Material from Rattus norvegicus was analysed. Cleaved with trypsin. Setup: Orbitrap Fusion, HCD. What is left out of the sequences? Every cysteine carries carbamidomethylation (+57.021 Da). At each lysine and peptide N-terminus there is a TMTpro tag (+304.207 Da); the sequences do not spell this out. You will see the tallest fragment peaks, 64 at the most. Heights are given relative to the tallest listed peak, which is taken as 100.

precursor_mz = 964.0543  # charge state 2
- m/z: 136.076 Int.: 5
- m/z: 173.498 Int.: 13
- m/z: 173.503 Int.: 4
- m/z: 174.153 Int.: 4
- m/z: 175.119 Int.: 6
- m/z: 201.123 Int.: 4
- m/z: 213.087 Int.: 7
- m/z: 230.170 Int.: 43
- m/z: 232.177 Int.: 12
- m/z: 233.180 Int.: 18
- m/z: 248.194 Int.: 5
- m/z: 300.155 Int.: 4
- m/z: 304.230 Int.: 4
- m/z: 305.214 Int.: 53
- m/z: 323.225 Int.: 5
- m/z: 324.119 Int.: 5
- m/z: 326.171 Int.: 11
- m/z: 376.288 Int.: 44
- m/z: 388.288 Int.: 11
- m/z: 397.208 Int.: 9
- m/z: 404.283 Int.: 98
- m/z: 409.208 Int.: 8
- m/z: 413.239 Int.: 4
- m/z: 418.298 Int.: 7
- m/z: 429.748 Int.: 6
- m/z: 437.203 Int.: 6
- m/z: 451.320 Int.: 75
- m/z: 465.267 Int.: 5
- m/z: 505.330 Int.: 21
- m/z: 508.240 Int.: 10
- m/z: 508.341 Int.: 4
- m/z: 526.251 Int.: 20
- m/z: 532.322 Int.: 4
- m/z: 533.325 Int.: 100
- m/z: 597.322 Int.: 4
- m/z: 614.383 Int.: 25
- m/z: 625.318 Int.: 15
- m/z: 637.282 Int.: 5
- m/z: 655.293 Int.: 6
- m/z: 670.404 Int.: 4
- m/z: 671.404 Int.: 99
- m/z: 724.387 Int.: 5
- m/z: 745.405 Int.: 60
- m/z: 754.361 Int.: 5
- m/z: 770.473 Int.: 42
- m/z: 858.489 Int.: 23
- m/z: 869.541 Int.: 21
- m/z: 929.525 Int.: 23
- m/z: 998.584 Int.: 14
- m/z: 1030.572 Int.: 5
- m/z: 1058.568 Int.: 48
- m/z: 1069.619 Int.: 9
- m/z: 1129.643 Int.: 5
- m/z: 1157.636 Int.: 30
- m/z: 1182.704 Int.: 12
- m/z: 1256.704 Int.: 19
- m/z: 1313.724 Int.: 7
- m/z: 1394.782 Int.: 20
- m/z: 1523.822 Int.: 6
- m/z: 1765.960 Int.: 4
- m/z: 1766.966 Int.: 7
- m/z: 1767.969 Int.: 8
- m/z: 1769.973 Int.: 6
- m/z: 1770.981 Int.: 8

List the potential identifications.
VEPDLAEVVGYK
Reliability: 99%

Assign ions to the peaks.
533.325 = b2, 671.404 = y3, 404.283 = b1, 451.320 = y1, 745.405 = b4, 305.214 = cleaved tag, 1058.568 = b7, 376.288 = a1, 770.473 = y4, 1157.636 = b8, 614.383 = y2, 858.489 = b5, 929.525 = b6, 505.330 = a2, 869.541 = y5, 1394.782 = y10, 526.251 = int(PDLAE), 1256.704 = b9, 625.318 = int(PDLAEV), 998.584 = y6, 1182.704 = y8, 326.171 = int(PDL), 1069.619 = y7, 397.208 = int(PDLA), 1313.724 = b10, 213.087 = int(PD), 1523.822 = y11, 136.076 = imm(Y), 1030.572 = a7, 1129.643 = a8, 300.155 = int(DLA), 413.239 = int(LAEV)